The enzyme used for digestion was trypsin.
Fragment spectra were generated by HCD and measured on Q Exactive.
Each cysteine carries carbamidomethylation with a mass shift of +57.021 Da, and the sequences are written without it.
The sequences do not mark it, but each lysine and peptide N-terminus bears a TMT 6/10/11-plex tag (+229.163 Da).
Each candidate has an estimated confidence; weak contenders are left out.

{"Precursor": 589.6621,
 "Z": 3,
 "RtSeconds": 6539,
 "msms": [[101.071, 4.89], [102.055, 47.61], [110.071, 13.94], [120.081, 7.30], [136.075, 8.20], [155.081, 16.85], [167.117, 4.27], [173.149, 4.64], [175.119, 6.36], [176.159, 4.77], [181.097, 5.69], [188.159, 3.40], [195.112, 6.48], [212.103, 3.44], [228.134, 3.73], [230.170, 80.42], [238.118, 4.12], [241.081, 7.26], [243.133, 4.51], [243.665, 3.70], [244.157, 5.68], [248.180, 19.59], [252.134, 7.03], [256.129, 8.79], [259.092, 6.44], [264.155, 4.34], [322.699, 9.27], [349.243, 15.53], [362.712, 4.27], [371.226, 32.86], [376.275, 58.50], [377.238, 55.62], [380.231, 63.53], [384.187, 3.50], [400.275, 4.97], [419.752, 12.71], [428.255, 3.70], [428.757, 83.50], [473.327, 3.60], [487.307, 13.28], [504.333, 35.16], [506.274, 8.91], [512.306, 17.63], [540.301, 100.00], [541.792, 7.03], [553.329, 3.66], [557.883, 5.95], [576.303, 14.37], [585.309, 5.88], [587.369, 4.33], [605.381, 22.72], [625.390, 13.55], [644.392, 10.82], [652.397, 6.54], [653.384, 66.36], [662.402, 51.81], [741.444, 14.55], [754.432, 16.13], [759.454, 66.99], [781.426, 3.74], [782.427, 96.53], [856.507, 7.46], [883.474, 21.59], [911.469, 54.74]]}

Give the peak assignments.
y1 = 376.275; y2 = 504.333; y3 = 605.381; y4 = 662.402; y5 = 759.454; y5++ = 380.231; y6 = 856.507; y6++ = 428.757; b1 = 377.238; b2 = 540.301; b3 = 653.384; b4 = 782.427; b5 = 911.469; y2-NH3 = 487.307; y2-NH3++ = 244.157; y3-H2O = 587.369; y4-H2O = 644.392; y4-H2O++ = 322.699; y5-H2O = 741.444; y5-H2O++ = 371.226; y6-H2O++ = 419.752; a1 = 349.243; a2 = 512.306; a3 = 625.390; a4 = 754.432; a5 = 883.474; int. PG = 155.081; int. PP-CO = 167.117; int. PP = 195.112; int. PGT-H2O = 238.118; int. EE-H2O = 241.081; int. IE = 243.133; int. PPG = 252.134; int. PGT = 256.129; int. EE = 259.092; int. PGTQ = 384.187; Q immonium = 101.071; E immonium = 102.055; F immonium = 120.081; Y immonium = 136.075; intact tag = 230.170

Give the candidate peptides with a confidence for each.
FYIEEPPGTQK
Certainty: very strong, 99%
Runners-up: nothing close

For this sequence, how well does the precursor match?
The mass error is -0.7 ppm, as the calculated m/z is 589.6625.

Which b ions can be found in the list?
b1, b2, b3, b4 and b5.

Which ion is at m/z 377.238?
Peak m/z 377.238 -> b1: the first residue (F), charge 1+.